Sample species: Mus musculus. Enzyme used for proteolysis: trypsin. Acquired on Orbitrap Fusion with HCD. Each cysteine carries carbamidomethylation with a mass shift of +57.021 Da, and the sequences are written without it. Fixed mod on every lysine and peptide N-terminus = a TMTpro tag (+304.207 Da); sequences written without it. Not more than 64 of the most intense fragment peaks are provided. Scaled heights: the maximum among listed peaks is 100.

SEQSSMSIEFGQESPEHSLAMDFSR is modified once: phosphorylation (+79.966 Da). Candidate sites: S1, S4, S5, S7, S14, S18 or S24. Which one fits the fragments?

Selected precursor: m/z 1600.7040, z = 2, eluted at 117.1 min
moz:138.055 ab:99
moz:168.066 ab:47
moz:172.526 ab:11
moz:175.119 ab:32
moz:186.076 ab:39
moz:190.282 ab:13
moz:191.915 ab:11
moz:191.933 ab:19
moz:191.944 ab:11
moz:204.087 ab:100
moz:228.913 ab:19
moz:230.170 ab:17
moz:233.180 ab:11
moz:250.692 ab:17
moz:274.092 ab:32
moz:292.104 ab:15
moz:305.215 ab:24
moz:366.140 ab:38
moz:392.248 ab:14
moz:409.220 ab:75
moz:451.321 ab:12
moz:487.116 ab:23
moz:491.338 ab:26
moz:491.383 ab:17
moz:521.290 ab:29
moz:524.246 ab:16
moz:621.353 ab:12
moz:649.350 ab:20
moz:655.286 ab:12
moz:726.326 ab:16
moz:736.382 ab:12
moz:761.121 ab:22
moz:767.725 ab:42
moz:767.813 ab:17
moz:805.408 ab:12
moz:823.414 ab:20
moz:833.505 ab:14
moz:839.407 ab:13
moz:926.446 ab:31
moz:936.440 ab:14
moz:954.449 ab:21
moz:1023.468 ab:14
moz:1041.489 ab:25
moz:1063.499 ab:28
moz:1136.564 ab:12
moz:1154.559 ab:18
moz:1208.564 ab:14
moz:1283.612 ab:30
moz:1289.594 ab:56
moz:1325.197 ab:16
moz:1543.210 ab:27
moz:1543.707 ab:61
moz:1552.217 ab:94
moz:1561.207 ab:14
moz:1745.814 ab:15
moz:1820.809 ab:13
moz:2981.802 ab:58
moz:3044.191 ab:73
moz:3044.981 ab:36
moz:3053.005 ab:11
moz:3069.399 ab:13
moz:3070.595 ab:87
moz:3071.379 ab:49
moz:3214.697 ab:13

With the modification on S14 there is a fit to y8 at 926.446, y9 at 1063.499 and y11 at 1289.594; with it on S18 there is not. It is S14, and not S7, that fits b7 at 1041.489, b8 at 1154.559 and b9 at 1283.612. Judged by b6 at 954.449, b7 at 1041.489 and b9 at 1283.612, the fit is to S14 and not to S5. The site is S14: SEQSSMSIEFGQES[+79.9663]PEHSLAMDFSR.

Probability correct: 0.99
Labelled peaks: {"y1": 175.12, "cleaved tag": 305.22, "b1": 392.25, "y3": 409.22, "b2": 521.29, "y4": 524.25, "a3": 621.35, "b3": 649.35, "y5": 655.29, "y6": 726.33, "b4": 736.38, "b5-H2O": 805.41, "b5": 823.41, "y7": 839.41, "y8": 926.45, "b6-H2O": 936.44, "b6": 954.45, "b7-H2O": 1023.47, "b7": 1041.49, "y9": 1063.50, "b8-H2O": 1136.56, "b8": 1154.56, "b9": 1283.61, "y11": 1289.59}